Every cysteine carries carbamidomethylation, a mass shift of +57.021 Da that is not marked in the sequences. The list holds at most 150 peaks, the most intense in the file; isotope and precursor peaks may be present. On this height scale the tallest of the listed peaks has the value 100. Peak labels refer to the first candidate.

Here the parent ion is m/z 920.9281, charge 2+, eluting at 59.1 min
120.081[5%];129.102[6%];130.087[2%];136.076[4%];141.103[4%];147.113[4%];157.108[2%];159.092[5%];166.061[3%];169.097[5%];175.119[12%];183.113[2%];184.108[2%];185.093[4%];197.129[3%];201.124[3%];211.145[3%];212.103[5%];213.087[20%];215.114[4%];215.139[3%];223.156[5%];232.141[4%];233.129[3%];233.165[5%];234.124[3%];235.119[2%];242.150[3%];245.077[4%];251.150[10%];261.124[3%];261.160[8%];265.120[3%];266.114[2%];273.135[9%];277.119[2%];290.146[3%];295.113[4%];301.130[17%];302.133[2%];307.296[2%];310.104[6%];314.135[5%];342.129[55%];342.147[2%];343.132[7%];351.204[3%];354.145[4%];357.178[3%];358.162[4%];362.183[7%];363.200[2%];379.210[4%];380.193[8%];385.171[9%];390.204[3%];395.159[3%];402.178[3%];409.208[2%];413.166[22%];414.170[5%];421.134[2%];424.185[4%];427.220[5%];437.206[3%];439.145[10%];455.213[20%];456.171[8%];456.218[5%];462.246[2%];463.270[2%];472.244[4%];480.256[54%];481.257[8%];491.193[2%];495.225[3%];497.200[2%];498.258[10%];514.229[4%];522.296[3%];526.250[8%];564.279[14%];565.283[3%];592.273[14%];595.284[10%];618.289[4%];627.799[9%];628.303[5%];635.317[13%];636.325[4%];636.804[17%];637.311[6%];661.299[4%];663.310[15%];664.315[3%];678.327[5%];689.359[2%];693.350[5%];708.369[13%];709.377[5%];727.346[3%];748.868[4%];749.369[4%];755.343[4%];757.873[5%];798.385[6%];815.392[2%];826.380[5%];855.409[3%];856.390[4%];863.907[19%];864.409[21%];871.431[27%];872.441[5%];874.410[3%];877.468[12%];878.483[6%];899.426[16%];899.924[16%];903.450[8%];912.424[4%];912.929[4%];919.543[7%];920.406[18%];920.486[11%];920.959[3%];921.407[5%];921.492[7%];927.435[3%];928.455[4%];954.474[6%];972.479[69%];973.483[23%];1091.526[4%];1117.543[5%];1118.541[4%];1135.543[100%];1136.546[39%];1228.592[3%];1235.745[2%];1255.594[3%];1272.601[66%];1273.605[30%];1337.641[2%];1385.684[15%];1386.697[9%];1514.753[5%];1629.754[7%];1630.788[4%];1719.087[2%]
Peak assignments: 175.12 [y1+ +R] | 232.14 [y2+ +G] | 379.21 [y3+ +F] | 480.26 [y4+ +T] | 595.28 [y5+ +D] | 708.37 [y6+ +L] | 871.43 [y7+ +Y] | 972.48 [y8+ +T] | 1135.54 [y9+ +Y] | 1272.60 [y10+ +H] | 636.80 [y10++] | 1385.68 [y11+ +L] | 693.35 [y11++] | 757.87 [y12++ +E] | 1629.75 [y13+ +D] | 863.91 [y14++ +P] | 212.10 [b2+ +(+43.01)-AP] | 456.17 [b4+ +DE] | 157.11 [y1-H2O+] | 215.11 [y2-NH3+] | 362.18 [y3-NH3+] | 462.25 [y4-H2O+] | 954.47 [y8-H2O+] | 627.80 [y10-H2O++] | 748.87 [y12-H2O++] | 184.11 [a2+] | 912.42 [prec-NH3++] | 185.09 [internal-PD-CO] | 213.09 [internal-PD] | 223.16 [internal-LH-CO] | 245.08 [internal-DE] | 251.15 [internal-LH] | 265.12 [internal-YT] | 273.14 [internal-HY-CO] | 301.13 [internal-HY] | 342.13 [internal-PDE] | 358.16 [internal-DEL] | 380.19 [internal-ELH] | 402.18 [internal-HYT] | 455.21 [internal-PDEL] | 592.27 [internal-PDELH] | 120.08 [immonium F] | 136.08 [immonium Y] | 302.13 [internal-HY isotope] | 343.13 [internal-PDE isotope] | 456.22 [internal-PDEL isotope] | 481.26 [y4+ isotope] | 628.30 [y10-H2O++ isotope] | 637.31 [y10++ isotope] | 709.38 [y6+ isotope] | 749.37 [y12-H2O++ isotope] | 864.41 [y14++ isotope] | 872.44 [y7+ isotope] | 912.93 [prec-NH3++ isotope] | 973.48 [y8+ isotope] | 1136.55 [y9+ isotope] | 1273.61 [y10+ isotope] | 1386.70 [y11+ isotope]
Sequence: (+43.01)-APDELHYTYLDTFGR, probability 99%
Modified residues: carbamylation on the N-terminus
Intensity explained: 65%
Source protein: Dolichyl-diphosphooligosaccharide--protein glycosyltransferase subunit 1 (RPN1, P04843)
Location: 392-406
Organism: Homo sapiens

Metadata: organism=Homo sapiens. Conditions of this sample: clinical group: histologically normal; time: adult; material: monocytes; extract: basic reversed-phase peptide fractionation; method: basic reversed-phase fractionation, LTQ Orbitrap Elite; fraction: 10. Digestion: trypsin. The experiment used HCD for fragmentation.